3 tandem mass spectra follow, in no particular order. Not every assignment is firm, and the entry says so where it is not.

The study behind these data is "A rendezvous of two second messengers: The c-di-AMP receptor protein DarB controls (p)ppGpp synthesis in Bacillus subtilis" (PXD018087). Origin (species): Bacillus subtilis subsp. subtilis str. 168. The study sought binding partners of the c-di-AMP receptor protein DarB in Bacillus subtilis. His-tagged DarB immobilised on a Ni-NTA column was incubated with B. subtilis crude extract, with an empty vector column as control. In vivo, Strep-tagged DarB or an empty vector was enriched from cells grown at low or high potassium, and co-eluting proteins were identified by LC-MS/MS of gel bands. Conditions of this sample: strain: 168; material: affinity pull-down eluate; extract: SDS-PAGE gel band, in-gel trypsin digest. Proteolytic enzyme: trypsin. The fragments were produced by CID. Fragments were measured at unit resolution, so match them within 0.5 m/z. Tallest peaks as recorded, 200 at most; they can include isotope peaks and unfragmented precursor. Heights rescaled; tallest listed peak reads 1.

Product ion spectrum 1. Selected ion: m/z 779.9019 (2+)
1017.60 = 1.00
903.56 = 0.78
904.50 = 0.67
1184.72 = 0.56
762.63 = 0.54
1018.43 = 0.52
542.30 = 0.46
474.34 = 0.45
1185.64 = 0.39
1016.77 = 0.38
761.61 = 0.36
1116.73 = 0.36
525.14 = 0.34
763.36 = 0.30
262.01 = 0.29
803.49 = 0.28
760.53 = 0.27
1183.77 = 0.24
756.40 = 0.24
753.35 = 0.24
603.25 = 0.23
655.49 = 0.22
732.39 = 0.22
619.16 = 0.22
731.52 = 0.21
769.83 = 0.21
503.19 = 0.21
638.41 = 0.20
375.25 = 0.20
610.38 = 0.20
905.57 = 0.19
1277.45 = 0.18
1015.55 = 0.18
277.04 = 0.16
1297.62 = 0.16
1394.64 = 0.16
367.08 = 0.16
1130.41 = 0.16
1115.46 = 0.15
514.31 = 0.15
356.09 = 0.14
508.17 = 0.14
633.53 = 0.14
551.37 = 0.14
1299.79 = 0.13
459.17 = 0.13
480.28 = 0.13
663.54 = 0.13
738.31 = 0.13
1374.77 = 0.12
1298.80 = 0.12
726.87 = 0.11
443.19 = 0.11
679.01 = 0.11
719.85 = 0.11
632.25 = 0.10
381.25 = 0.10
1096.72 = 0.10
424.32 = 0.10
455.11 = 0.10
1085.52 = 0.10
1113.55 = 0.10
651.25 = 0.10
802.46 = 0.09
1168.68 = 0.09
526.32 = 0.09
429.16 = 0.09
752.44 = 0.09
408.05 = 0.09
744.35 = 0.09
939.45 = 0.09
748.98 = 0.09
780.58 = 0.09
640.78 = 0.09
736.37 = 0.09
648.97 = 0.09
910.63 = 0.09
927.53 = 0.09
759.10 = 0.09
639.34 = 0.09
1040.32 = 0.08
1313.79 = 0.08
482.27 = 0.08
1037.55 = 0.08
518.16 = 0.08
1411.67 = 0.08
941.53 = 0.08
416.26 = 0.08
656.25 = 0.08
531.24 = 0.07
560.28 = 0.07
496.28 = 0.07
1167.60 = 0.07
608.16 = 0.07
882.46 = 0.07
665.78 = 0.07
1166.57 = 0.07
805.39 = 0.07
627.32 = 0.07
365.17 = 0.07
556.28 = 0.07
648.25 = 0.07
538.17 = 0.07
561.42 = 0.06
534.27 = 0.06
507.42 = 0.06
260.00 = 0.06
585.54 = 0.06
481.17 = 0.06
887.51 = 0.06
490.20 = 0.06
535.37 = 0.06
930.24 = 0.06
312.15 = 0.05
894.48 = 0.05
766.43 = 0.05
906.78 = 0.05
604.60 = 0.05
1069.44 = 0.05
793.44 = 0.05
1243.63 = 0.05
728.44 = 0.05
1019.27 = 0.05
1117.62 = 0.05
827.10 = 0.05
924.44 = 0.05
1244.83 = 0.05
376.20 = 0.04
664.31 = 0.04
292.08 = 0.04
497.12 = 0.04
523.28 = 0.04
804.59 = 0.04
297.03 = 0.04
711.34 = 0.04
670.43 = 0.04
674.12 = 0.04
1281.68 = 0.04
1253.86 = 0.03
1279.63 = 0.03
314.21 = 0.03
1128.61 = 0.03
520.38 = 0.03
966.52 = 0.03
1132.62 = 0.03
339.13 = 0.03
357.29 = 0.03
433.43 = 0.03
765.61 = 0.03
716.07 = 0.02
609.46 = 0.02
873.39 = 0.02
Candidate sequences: {"ANEQVLTAEQ[+0.9840]VIDK": 0.99}
Precursor mass error: +0.4 ppm | Share of listed intensity explained: 37% | Protein: GTP pyrophosphokinase (relA, O54408) | Protein positions: 2-15 | Neutral mass: 1557.789 Da
Annotated peaks:
- 375.25: y3
- 376.20: y3 iso1
- 443.19: b4
- 474.34: y4
- 514.31: a5
- 542.30: b5
- 603.25: y5
- 627.32: a6
- 638.41: b6-NH3
- 639.34: b6-NH3 iso1
- 655.49: b6
- 728.44: a7
- 732.39: y6
- 756.40: b7
- 803.49: y7
- 804.59: y7 iso1
- 887.51: y8-NH3
- 904.50: y8
- 905.57: y8 iso1
- 939.45: b9-NH3
- 1017.60: y9
- 1018.43: y9 iso1
- 1085.52: b10
- 1116.73: y10
- 1117.62: y10 iso1
- 1166.57: b11-H2O
- 1167.60: b11-NH3
- 1184.72: b11
- 1185.64: b11 iso1
- 1279.63: b12-H2O
- 1297.62: b12
- 1298.80: b12 iso1
- 1394.64: b13-H2O

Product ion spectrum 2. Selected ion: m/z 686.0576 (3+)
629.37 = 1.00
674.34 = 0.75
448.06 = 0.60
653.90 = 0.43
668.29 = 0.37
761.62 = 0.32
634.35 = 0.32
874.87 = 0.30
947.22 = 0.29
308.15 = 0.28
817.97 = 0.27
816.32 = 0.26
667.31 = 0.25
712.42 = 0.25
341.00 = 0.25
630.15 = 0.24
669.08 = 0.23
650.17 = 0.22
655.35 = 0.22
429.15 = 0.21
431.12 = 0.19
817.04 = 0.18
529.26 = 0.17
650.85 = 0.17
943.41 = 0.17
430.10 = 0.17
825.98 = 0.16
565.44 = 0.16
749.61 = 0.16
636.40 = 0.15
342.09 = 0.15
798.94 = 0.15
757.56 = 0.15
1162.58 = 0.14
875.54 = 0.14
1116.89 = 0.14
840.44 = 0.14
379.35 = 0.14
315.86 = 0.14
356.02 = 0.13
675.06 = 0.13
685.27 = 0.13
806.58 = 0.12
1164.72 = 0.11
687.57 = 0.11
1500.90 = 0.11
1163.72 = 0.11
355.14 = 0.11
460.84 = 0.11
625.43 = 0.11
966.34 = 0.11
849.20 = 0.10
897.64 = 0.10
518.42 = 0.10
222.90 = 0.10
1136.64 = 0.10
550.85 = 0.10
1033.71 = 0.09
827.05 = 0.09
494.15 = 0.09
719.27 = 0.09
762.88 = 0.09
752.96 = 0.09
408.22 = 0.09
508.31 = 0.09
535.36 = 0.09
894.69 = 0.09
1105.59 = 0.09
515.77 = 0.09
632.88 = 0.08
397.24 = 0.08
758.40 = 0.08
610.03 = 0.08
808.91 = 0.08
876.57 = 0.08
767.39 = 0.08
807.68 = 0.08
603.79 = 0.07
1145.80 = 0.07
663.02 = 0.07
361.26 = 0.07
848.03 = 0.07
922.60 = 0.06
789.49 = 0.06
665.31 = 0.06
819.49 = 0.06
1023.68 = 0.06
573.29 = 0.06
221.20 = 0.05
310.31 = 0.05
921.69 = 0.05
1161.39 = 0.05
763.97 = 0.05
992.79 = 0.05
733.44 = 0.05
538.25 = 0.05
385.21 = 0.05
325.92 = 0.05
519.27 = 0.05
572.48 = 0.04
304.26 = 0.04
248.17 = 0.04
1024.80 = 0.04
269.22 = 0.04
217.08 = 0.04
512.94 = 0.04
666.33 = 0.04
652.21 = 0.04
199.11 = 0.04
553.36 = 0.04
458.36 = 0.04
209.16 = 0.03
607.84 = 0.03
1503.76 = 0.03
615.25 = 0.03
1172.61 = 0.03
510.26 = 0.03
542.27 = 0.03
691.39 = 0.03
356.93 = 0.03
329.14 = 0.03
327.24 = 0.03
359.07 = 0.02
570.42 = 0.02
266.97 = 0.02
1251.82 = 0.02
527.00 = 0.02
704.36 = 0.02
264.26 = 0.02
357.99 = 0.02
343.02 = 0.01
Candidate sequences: {"VAHVQVGN[+0.9840]NLEHALLVLTK": 0.80, "VAHVQVGNN[+0.9840]LEHALLVLTK": 0.15}
Protein: Cyclic di-AMP receptor B (darB, O31698) | Protein positions: 24-42 | Neutral mass: 2055.151 Da
Annotated peaks, taking the likeliest candidate:
- 248.17: y2
- 308.15: b3
- 361.26: y3
- 379.35: y7^2 or a4
- 448.06: y8^2
- 460.84: b9^2
- 508.31: b10-H2O^2 or y14^3
- 535.36: b5
- 550.85: y15^3
- 629.37: y17^3
- 634.35: b6
- 674.34: b7-NH3 or y12-H2O^2
- 691.39: b7
- 757.56: y7
- 758.40: y7 iso1
- 761.62: y14^2
- 798.94: b15^2
- 806.58: b8
- 807.68: b8 iso1
- 874.87: y16^2
- 894.69: y8
- 943.41: y17^2
- 1023.68: y9
- 1024.80: y9 iso1
- 1033.71: b10
- 1136.64: y10
- 1162.58: b11
- 1163.72: b11 iso1

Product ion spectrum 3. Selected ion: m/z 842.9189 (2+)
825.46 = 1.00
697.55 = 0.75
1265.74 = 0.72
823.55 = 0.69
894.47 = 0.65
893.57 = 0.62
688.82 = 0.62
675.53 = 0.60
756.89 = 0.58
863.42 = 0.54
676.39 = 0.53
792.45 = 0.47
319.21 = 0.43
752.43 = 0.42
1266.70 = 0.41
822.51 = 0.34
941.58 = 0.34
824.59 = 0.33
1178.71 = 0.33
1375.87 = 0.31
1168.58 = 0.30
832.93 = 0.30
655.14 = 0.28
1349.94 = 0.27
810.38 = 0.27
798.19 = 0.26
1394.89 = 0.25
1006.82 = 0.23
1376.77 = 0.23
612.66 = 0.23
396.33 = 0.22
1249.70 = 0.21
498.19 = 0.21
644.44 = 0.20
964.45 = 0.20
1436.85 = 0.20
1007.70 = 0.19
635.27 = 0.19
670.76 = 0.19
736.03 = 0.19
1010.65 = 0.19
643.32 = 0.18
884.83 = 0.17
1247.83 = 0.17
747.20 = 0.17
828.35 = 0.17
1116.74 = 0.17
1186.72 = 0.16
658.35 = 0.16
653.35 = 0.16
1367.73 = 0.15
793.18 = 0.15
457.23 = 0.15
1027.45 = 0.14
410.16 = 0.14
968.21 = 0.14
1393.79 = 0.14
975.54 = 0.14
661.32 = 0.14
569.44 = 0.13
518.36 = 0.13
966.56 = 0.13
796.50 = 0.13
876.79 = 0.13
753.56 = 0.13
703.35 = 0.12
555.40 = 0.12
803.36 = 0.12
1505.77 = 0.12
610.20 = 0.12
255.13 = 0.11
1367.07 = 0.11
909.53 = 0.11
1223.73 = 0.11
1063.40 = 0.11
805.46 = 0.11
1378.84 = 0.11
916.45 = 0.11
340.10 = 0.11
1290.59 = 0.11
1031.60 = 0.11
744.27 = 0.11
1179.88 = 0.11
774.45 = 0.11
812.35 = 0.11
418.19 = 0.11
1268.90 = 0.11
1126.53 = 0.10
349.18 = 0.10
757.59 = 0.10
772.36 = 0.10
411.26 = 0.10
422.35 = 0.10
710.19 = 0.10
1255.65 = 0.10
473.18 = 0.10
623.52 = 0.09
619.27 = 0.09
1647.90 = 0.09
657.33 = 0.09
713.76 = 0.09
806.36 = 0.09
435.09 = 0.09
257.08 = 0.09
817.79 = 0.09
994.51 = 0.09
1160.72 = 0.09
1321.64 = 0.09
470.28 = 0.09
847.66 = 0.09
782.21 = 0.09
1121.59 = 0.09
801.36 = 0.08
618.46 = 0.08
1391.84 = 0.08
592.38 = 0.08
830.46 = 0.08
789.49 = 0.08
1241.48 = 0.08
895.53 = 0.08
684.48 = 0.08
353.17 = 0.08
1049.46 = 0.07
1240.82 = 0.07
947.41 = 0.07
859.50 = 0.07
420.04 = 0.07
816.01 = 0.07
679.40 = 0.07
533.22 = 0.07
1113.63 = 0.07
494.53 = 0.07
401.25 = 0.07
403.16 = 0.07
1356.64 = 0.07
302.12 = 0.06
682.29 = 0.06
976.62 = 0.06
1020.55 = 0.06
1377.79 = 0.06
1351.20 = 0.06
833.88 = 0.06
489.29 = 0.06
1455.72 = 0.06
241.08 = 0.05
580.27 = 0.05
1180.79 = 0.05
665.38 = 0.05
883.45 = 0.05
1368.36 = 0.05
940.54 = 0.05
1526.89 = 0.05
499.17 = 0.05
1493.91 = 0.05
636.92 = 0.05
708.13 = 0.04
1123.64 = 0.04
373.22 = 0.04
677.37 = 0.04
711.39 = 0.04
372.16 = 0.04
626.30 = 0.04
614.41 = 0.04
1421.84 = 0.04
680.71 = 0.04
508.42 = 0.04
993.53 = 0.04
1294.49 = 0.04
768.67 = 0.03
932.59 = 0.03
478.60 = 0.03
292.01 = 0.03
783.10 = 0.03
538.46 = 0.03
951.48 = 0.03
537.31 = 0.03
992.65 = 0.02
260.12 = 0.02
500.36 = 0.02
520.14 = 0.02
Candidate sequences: {"YQQSGDLAFGTVVSGR": 0.99}
Precursor mass error: +0.9 ppm | Share of listed intensity explained: 27% | Protein: Surfactin synthase subunit 3 (srfAC, Q08787) | Protein positions: 269-284 | Neutral mass: 1683.823 Da
Annotated peaks:
- 302.12: y3-NH3
- 319.21: y3
- 401.25: y4-NH3
- 403.16: b3-NH3
- 418.19: y4
- 489.29: b4-H2O
- 618.46: y6
- 661.32: b6-H2O
- 675.53: y7
- 679.40: b6
- 697.55: y14^2
- 774.45: b7-H2O
- 792.45: b7
- 805.46: y8-NH3
- 822.51: y8
- 863.42: b8
- 893.57: y9
- 992.65: b9-H2O
- 993.53: b9-NH3
- 1010.65: b9
- 1049.46: b10-H2O
- 1121.59: y11
- 1160.72: y12-H2O
- 1168.58: b11
- 1178.71: y12
- 1179.88: y12 iso1
- 1249.70: b12-H2O
- 1265.74: y13
- 1266.70: y13 iso1
- 1393.79: y14